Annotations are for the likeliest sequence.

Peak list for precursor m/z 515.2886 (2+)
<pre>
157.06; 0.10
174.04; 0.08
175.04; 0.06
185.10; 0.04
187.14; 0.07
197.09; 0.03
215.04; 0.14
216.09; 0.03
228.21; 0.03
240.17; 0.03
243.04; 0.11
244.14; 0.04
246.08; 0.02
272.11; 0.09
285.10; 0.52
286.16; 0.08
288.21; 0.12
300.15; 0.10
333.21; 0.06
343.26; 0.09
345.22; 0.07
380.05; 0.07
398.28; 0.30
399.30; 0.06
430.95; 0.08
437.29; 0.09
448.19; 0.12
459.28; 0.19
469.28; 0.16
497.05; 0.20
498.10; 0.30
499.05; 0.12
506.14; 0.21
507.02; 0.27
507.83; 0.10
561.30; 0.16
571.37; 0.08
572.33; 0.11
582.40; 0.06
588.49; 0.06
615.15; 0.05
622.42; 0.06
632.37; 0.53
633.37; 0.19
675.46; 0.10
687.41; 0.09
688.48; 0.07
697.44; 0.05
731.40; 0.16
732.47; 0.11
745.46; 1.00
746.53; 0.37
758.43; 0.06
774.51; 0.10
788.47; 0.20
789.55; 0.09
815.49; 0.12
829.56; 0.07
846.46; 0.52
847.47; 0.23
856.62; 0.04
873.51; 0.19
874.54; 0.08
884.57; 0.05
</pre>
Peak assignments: y_7 = 745.46; y_6 = 632.37; b_2 = 285.10; y_7 M+1 = 746.53; b_3 = 398.28; y_8 = 873.51; y_6 M+1 = 633.37; b_4 = 469.28; y_5 = 561.30; y_4 = 448.19; b_1 = 157.06; y_8^2+ = 437.29; y_8 M+1 = 874.54; y_3 = 333.21; b_3 M+1 = 399.30; b_5 = 582.40; b_6 = 697.44; y_2-18 = 228.21; y_2 = 246.08
Candidate peptides: {"[+57.0215]-VQIALDSAR": 0.90}
Modifications: carbamidomethylation on the N-terminus
Error: +1.2 ppm
Share of listed intensity explained: 45%
Backbone bonds with an ion: 7 of 8
Order taken from the database: A8-R9

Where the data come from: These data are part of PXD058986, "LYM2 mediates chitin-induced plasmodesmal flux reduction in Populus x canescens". Derived from Populus tremula x Populus alba. The sample: strain: INRA 717-1B4; material: leaf; extract: chitin bead affinity pull-down, SDS-PAGE gel slice in-gel tryptic digest. Protein cleavage by trypsin. Instrument for these spectra: LTQ Orbitrap Velos. The fragment scans are low resolution (about ±0.5 m/z).